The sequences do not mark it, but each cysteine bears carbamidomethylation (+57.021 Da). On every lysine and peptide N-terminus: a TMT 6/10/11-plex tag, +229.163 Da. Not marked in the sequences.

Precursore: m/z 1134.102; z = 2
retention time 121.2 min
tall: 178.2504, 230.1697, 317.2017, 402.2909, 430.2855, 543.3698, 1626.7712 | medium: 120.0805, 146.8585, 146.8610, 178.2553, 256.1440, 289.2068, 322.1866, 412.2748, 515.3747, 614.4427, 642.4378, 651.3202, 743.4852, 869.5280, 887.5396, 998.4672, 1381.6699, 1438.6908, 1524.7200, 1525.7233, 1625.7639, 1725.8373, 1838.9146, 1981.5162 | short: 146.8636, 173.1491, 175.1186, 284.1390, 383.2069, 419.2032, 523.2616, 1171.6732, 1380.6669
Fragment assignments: 175.1186 (y1 +R), 322.1866 (y2 +F), 523.2616 (y4 +SN), 651.3202 (y5 +Q), 998.4672 (y8 +AFE), 1380.6669 (y11 +PWV), 1524.7200 (y13 +SG), 1625.7639 (y14 +T), 317.2017 (b1 +S), 430.2855 (b2 +I), 543.3698 (b3 +I), 642.4378 (b4 +V), 743.4852 (b5 +T), 887.5396 (b7 +SG), 419.2032 (y3-NH3), 412.2748 (b2-H2O), 869.5280 (b7-H2O), 289.2068 (a1), 402.2909 (a2), 515.3747 (a3), 614.4427 (a4), 256.1440 (internal PW-CO), 284.1390 (internal PW), 383.2069 (internal PWV), 120.0805 (imm. F), 230.1697 (intact tag)
Call: SIIVTSGPWVAFEQSNFR [99%]
Chemical formula: C102[13C]4H160N25[15N]O29
Matched intensity: 71%
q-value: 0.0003
Protein match: Beta-crystallin B1 (CRYBB1, P07318)
Protein's organism: Bos taurus

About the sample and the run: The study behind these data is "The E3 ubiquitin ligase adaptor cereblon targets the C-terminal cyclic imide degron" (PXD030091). Organisms in this study: Homo sapiens and Bos taurus. Sample details: material: eye lens; extract: tryptic peptides, high-pH reversed-phase fraction; fraction: 4. The digesting enzyme was trypsin. Spectra were acquired by HCD fragmentation; the instrument was Orbitrap Fusion Lumos.